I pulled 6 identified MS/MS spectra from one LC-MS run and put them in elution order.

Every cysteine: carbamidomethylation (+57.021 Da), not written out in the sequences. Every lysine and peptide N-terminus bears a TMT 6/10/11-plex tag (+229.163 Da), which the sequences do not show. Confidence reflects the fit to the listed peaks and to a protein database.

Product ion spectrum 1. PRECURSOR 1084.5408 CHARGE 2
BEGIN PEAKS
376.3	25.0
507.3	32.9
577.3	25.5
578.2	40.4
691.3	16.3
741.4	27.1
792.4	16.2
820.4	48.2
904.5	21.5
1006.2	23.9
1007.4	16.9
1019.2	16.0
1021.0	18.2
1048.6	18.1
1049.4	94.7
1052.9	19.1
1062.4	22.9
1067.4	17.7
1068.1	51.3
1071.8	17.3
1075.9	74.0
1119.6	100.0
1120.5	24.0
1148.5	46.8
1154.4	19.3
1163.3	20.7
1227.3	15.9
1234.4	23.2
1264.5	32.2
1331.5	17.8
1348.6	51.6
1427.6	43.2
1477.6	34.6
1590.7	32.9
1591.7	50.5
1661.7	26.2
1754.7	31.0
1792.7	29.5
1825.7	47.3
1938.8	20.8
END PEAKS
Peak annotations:
376.3	y1
507.3	y2
577.3	b3
578.2	y3
691.3	b4
741.4	y4
792.4	a5
820.4	b5
904.5	y5
1049.4	b7
1075.9	precursor-H2O++
1119.6	y7
1120.5	y7 M+1
1234.4	y8
1264.5	b9
1331.5	y9-NH3
1348.6	y9
1427.6	b10
1477.6	y10
1590.7	b11
1591.7	y11
1661.7	b12
1754.7	y12
1792.7	b13
1825.7	y13
Assignment: LAYNENDNTYYAMK (99%)

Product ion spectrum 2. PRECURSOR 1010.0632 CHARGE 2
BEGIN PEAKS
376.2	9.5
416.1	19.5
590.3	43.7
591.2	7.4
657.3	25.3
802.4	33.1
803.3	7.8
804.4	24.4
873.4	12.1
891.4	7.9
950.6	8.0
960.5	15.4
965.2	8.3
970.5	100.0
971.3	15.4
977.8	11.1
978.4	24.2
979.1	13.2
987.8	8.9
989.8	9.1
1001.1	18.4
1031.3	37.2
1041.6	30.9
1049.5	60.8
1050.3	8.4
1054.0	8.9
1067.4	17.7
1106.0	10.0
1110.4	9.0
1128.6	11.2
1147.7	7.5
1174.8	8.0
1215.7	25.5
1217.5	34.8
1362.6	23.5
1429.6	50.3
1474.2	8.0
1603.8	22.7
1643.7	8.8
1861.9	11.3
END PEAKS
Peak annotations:
376.2	y1
416.1	b2
590.3	y3
591.2	y3 M+1
657.3	b4
802.4	y5
803.3	y5 M+1
804.4	b5
873.4	y6 or b6-H2O
891.4	b6
960.5	b7-H2O
970.5	y7
971.3	y7 M+1
978.4	b7
1001.1	precursor-H2O++
1041.6	y8
1049.5	b8
1050.3	b8 M+1
1128.6	y9
1215.7	y10
1217.5	b10
1362.6	y11
1429.6	b12
1603.8	y13
1643.7	b14
Assignment: ADLQFSSAPAPDTLK (99%)

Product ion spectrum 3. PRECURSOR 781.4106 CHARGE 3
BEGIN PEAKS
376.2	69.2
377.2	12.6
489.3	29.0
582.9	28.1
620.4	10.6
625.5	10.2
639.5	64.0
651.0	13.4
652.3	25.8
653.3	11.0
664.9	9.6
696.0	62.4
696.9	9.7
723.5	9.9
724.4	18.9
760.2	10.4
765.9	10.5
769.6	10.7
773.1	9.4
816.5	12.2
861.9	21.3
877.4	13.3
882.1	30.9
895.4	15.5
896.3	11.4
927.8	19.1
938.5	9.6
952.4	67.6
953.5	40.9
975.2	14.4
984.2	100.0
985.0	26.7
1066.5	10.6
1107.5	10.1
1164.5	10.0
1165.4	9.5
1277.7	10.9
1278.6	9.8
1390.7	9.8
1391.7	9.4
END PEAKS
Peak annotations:
376.2	y1
377.2	y1 M+1
489.3	y2
582.9	b9++
620.4	y3
639.5	b10++
652.3	b4
653.3	b4 M+1
696.0	b11++
724.4	b12++ or y11-H2O++
773.1	b13-H2O++
861.9	b14++
877.4	b6
895.4	y5
896.3	y5 M+1
927.8	y14++ or b15++
952.4	y6
953.5	y6 M+1
984.2	b16++
1107.5	b8
1164.5	b9
1277.7	b10
1278.6	b10 M+1
1390.7	b11
1391.7	b11 M+1
Assignment: TTGYPQTEGLLGDCMLK (99%)

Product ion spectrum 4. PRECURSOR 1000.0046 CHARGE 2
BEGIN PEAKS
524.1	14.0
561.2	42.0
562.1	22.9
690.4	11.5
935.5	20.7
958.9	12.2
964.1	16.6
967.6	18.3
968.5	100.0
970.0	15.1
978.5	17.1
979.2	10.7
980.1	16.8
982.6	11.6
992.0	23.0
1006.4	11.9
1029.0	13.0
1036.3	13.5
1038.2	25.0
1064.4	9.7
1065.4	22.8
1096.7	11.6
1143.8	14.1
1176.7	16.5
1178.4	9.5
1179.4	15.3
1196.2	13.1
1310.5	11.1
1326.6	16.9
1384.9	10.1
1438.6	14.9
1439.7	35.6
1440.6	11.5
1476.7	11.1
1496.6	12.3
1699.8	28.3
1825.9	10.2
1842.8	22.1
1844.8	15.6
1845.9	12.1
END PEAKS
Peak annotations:
561.2	b3
690.4	y3
935.5	y5 or b6
1064.4	y6 or b7
1178.4	y7 or b8-NH3
1438.6	y9
Assignment: SEDLFNEMNWQK (90%)

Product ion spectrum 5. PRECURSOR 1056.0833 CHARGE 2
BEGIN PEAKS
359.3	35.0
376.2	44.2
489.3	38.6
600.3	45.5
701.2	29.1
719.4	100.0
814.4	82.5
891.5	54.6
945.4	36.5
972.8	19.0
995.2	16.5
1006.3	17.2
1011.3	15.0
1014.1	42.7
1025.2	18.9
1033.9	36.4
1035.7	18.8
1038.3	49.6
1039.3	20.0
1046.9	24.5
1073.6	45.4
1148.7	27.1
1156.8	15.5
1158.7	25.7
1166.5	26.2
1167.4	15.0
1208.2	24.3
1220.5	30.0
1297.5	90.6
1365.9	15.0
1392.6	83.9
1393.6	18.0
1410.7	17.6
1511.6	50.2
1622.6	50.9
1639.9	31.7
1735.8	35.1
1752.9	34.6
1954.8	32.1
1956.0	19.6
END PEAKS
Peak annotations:
359.3	b1
376.2	y1
489.3	y2
600.3	b3
701.2	b4
719.4	y4
814.4	b5
891.5	y6
945.4	b6
1038.3	y7
1039.3	y7 M+1
1046.9	precursor-H2O++
1073.6	b7
1166.5	y8
1167.4	y8 M+1
1220.5	b8
1297.5	y9
1392.6	b10
1393.6	b10 M+1
1410.7	y10
1511.6	y11
1622.6	b12
1639.9	y12
1735.8	b13
1752.9	y13
Assignment: EIQTLMQFGDTEIK (90%)

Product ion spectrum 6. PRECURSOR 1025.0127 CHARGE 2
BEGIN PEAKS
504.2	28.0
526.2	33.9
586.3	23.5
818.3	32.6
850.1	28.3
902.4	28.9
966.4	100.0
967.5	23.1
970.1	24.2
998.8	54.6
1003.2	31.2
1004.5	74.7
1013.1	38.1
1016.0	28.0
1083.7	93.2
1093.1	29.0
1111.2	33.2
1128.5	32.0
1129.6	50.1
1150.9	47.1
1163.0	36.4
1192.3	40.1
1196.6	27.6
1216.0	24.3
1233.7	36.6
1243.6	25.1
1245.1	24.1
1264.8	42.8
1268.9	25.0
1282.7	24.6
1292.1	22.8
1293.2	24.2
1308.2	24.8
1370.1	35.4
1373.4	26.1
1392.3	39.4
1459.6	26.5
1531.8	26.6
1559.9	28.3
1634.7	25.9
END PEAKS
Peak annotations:
526.2	y4
966.4	y8
967.5	y8 M+1
1016.0	precursor-H2O++
1083.7	b6
1373.4	y11
1559.9	y12
Assignment: FIWEYDPTLESTYR (90%)

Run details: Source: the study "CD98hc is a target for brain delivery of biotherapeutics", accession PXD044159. The sample was prepared from Homo sapiens. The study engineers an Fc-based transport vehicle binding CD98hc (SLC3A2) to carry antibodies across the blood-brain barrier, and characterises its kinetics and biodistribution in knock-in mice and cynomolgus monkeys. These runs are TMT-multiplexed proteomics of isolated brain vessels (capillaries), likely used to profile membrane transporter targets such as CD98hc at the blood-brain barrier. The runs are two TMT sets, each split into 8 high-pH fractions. Digestion enzyme: trypsin. Run on Orbitrap Fusion, fragmented with CID. Fragment m/z values are accurate only to about 0.5.